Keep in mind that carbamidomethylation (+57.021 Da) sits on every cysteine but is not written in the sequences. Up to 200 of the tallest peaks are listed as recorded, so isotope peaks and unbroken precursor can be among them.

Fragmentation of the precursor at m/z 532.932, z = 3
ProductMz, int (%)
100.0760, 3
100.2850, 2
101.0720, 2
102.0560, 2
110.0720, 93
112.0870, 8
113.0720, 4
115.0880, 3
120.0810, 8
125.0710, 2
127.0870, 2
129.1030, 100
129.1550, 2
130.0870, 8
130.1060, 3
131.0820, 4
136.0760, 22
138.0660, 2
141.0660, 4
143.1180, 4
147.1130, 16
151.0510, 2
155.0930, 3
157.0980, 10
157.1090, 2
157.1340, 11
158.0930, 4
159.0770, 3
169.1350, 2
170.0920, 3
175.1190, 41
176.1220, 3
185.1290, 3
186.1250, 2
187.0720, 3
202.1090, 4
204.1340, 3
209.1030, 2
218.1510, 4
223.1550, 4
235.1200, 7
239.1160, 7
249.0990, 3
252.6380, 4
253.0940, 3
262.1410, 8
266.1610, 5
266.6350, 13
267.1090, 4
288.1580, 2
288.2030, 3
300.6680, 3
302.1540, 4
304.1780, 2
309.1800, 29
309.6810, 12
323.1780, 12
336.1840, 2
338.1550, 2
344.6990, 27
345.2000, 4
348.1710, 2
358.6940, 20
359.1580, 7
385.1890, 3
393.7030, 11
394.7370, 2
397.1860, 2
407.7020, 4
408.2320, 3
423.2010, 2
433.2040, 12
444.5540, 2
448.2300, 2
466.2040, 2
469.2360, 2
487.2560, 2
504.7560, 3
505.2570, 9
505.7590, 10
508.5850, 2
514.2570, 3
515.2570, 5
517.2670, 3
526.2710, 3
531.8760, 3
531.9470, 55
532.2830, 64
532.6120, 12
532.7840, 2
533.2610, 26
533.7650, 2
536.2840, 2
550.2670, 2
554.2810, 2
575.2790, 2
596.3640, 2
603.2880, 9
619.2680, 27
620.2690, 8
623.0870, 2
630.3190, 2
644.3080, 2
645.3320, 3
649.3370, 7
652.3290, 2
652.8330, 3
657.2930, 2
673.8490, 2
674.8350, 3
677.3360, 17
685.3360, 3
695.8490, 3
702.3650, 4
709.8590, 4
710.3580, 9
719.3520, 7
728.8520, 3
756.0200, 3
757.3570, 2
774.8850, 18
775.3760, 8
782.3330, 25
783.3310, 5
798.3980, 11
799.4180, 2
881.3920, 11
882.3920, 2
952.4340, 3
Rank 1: HKEHIAVYGEGNDK
Est. probability: 99%
Runners-up: none found
Modifications: none
Elemental formula: C69H105N21O23
Share of listed intensity explained: 38%
Cleavages seen: 9 of 13
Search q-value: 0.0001
Protein match: Glutamine synthetase (gln-1, Q86ZF9)
Protein positions: 282-295
Species: Neurospora crassa
Measured neutral mass: 1595.774 Da
Annotation: 129.1030 (y1-18) | 110.0720 (Imm-H) | 619.2680 (y6) | 782.3330 (y7) | 136.0760 (Imm-Y) | 358.6940 (b6^2) | 147.1130 (y1) | 266.6350 (b4^2) | 323.1780 (b5^2) | 433.2040 (y4) | 881.3920 (y8) | 130.0870 (y1-17) | 262.1410 (y2) | 620.2690 (y6 iso1) | 359.1580 (y3-17) | 266.1610 (b2) | 783.3310 (y7 iso1) | 130.1060 (y1-18 iso1) | 952.4340 (y9) | 408.2320 (b7^2) | 514.2570 (b4-18) | 102.0560 (Imm-E) | 882.3920 (y8 iso1) | 125.0710 (b2-17^2)

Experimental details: The biological source of the sample is Neurospora crassa. Conditions of this sample: strain: FGSC 2489; genotype: wild type; medium: Vogel's salts, pre-grown on 2% sucrose; treatment: D-xylose; dose: 2 mM; time: 2 minute. Protease used: trypsin. Measured on Q Exactive.